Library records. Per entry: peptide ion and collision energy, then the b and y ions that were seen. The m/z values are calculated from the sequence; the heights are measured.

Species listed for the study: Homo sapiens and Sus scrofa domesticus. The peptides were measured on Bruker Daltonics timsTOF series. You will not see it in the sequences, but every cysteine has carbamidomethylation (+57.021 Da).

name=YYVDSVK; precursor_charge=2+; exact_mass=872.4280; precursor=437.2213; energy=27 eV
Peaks
547.31|999 <y5>
448.24|720 <y4>
327.13|393 <b2>
333.21|275 <y3>
710.37|275 <y6>
147.11|34 <y1>

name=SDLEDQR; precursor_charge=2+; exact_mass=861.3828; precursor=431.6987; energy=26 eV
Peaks
303.18|999 <y2>
418.20|875 <y3>
547.25|764 <y4>
316.15|548 <b3>
660.33|470 <y5>
775.36|346 <y6>

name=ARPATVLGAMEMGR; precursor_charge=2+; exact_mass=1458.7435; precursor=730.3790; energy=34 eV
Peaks
864.41|999 <y8>
963.48|973 <y9>
363.18|869 <y3>
1232.61|675 <y12>
837.49|234 <b9>

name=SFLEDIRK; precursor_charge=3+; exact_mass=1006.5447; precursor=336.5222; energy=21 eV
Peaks
387.23|999 <y6 2+>
416.30|941 <y3>
660.37|932 <y5>
773.45|437 <y6>
531.32|400 <y4>
303.21|296 <y2>
348.19|204 <b3>
330.69|187 <y5 2+>

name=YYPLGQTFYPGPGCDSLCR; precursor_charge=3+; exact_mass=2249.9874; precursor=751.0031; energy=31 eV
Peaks
559.74|999 <y10 2+>
482.70|617 <y8 2+>
641.27|443 <y11 2+>
964.40|387 <y8>
535.27|374 <y4>
511.21|356 <y9 2+>
1281.54|356 <y11>
1118.47|317 <y10>
327.13|287 <b2>
714.81|287 <y12 2+>
970.47|287 <b8>
765.33|274 <y13 2+>
867.34|274 <y7>
1021.42|256 <y9>
722.35|248 <b6>
810.32|221 <y6>
1133.53|178 <b9>
962.94|152 <y17 2+>
650.29|56 <y5>
537.27|43 <b4>